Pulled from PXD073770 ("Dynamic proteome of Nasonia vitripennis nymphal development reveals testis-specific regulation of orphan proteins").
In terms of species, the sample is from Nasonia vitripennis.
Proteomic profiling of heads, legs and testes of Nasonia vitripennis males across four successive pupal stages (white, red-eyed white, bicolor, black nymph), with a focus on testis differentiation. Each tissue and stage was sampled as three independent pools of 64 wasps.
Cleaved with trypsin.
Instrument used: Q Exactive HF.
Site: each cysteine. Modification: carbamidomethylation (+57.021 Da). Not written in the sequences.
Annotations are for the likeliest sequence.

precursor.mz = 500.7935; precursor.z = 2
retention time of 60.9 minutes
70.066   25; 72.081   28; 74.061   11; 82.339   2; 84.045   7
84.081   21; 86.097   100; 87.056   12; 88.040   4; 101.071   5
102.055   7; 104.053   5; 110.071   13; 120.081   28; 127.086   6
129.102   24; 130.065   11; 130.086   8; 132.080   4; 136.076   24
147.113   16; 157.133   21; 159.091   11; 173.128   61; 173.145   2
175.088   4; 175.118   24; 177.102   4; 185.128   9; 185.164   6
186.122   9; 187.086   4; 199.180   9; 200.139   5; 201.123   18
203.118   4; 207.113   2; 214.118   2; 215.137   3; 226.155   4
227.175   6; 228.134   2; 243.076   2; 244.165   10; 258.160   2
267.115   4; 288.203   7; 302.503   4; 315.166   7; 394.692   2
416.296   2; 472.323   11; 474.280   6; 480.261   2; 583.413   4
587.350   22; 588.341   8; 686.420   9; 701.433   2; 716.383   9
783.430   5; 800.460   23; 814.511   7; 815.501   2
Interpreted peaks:
- y1 +R, 175.118
- y2 +I, 288.203
- y4 +AI, 472.323
- y5 +D, 587.350
- y6 +V, 686.420
- y7 +N, 800.460
- b2 +SL, 201.123
- b3 +N, 315.166
- y7-NH3, 783.430
- a2, 173.128
- internal AI-CO, 157.133
- internal AI, 185.128
- internal NV-CO, 186.122
- internal II-CO, 199.180
- internal LN-CO, 200.139
- internal NV, 214.118
- internal II, 227.175
- internal LN, 228.134
- immonium V, 72.081
- immonium L/I, 86.097
- immonium N, 87.056
- immonium D, 88.040
Peptide: SLNVDAIIR
P(correct): 99%
Monoisotopic mass: 999.5713 Da | Intensity explained: 55% | Bond coverage: 6 of 8 | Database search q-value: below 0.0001 | Taxon: Nasonia vitripennis